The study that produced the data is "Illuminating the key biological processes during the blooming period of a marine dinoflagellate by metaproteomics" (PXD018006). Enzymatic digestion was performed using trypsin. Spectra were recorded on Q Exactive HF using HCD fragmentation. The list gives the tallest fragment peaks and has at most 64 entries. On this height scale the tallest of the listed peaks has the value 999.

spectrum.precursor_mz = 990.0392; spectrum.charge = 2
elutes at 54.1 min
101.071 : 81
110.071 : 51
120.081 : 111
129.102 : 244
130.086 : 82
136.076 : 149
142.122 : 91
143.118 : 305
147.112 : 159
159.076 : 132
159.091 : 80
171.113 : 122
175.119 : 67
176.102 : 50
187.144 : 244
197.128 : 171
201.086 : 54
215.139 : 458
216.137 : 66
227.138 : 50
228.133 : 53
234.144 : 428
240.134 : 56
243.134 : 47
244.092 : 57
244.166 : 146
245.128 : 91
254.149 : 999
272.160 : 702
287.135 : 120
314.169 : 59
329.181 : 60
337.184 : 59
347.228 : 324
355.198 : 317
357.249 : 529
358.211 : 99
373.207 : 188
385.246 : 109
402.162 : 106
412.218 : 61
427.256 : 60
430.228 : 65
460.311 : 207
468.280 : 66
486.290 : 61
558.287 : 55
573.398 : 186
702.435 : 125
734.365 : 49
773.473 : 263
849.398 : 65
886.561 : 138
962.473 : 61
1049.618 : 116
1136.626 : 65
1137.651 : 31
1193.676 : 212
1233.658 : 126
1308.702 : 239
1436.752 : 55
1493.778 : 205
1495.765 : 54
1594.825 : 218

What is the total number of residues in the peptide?
Its length is 19 residues.

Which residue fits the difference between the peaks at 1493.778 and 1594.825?
The interval measures 101.047 and matches threonine (T), residue mass 101.048.

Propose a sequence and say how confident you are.
1. ITGITGQDGSYLAELLLSK: 99%

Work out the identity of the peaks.
101.071 immonium Q | 129.102 y1-H2O | 130.086 y1-NH3 | 136.076 immonium Y | 143.118 int. GI-CO | 147.112 y1 | 159.076 int. TG | 171.113 int. GI | 187.144 a2 | 197.128 b2-H2O | 201.086 int. AE | 215.139 b2 | 216.137 y2-H2O | 234.144 y2 | 243.134 int. EL | 244.092 int. QD | 244.166 a3 | 254.149 b3-H2O | 272.160 b3 | 287.135 int. TGQ | 314.169 int. LAE | 329.181 int. GITG | 347.228 y3 | 357.249 a4 | 373.207 int. TGIT | 385.246 b4 | 402.162 int. TGQD | 427.256 int. LAEL | 460.311 y4 | 468.280 b5-H2O | 486.290 b5 | 573.398 y5 | 702.435 y6 | 773.473 y7 | 886.561 y8 | 1049.618 y9 | 1193.676 y11 | 1308.702 y12 | 1436.752 y13 | 1493.778 y14 | 1594.825 y15